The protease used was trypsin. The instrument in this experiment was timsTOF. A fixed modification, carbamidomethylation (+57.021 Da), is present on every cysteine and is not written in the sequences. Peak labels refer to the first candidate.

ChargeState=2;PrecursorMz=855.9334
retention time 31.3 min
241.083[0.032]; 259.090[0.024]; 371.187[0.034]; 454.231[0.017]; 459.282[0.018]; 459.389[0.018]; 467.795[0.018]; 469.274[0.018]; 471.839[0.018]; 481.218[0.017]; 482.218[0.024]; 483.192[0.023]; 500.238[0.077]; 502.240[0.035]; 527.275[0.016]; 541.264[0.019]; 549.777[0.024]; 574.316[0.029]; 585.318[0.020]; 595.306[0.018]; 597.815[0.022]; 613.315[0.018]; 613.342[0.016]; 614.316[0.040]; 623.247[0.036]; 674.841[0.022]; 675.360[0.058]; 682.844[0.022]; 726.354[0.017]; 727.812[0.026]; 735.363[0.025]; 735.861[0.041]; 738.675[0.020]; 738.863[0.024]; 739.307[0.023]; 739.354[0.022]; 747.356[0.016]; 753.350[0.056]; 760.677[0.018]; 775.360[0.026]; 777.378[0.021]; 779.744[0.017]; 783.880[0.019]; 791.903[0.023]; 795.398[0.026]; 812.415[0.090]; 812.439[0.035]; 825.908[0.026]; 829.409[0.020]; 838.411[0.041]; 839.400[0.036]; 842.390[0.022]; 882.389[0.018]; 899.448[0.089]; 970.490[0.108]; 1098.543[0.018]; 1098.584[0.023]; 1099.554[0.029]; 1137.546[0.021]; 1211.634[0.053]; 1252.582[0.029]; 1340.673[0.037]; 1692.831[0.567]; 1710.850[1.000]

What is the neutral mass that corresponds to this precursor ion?
By the relation M = (m/z − 1.00728) × 2, M is 1709.852 Da.

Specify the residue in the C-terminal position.
K, that is, lysine.

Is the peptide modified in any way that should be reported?
No, none.

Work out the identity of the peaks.
- 574.316: y5+
- 675.360: y6+
- 970.490: y9+
- 1098.543: y10+
- 549.777: y10++
- 1211.634: y11+
- 1340.673: y12+
- 735.363: y13++
- 791.903: y14++
- 371.187: b3+
- 500.238: b4+
- 613.315: b5+
- 812.415: b7+
- 899.448: b8+
- 1137.546: b10+
- 1252.582: b11+
- 747.356: b13++
- 541.264: y10-NH3++
- 597.815: y11-NH3++
- 726.354: y13-H2O++
- 482.218: b4-H2O+
- 595.306: b5-H2O+
- 585.318: a5+
- 1710.850: prec+
- 735.861: y13++ M+1

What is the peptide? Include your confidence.
  QLEELQASHTDLQAK - 99%

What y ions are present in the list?
y5, y6, y9, y10, y11, y12, y13 and y14.

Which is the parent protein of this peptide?
Coiled-coil domain-containing protein 93 (CCDC93, A0AAA9RRF6), residues 392 to 406.